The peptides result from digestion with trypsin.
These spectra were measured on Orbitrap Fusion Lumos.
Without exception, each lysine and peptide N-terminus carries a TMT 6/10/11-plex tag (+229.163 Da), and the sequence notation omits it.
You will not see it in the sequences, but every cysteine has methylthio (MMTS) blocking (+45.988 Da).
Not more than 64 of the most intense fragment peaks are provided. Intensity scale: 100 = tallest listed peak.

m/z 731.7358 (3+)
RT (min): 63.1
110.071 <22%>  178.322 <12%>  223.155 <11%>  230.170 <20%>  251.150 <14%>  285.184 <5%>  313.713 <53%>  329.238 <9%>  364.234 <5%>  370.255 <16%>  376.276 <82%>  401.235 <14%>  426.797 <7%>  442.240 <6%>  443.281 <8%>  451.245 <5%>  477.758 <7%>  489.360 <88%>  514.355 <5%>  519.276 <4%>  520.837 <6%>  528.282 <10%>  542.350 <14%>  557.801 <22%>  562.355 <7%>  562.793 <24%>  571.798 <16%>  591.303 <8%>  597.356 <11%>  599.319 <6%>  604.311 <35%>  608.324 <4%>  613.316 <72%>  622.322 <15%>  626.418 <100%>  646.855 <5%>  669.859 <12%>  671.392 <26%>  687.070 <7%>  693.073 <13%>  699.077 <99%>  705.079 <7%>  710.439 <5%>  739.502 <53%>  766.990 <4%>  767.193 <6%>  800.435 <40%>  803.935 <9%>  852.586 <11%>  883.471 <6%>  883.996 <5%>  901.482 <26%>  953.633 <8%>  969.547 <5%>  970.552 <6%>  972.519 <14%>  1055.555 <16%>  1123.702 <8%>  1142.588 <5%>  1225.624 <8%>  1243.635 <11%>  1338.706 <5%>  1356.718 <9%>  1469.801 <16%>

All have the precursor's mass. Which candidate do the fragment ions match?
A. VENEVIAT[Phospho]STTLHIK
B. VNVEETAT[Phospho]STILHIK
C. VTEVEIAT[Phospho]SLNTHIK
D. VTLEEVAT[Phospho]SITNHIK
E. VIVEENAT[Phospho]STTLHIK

VNVEETAT[Phospho]STILHIK, candidate B.

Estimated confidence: strong
Alternative assignments: VNVEETATS[Phospho]TILHIK [very weak]
Peak labels, taking the likeliest candidate:
ion	m/z
y1	376.276
y2	489.360
y3	626.418
y3++	313.713
y4	739.502
y4++	370.255
y5	852.586
y5++	426.797
y6	953.633
y7++	520.837
y9++	646.855
y14+++	622.322
b1	329.238
b2	443.281
b3	542.350
b4	671.392
b5	800.435
b6	901.482
b7	972.519
y8-H3PO4	1123.702
y8-H3PO4++	562.355
y14-H3PO4++	883.996
b6-H2O	883.471
b8-H3PO4	1055.555
b9-H3PO4	1142.588
b10-H3PO4	1243.635
b11-H3PO4	1356.718
b12-H3PO4	1469.801
b13-H3PO4++	803.935
a3	514.355
parent-H3PO4+++	699.077
internal LH-CO	223.155
internal LH	251.150
internal ILH	364.234
H immonium	110.071
cleaved tag	230.170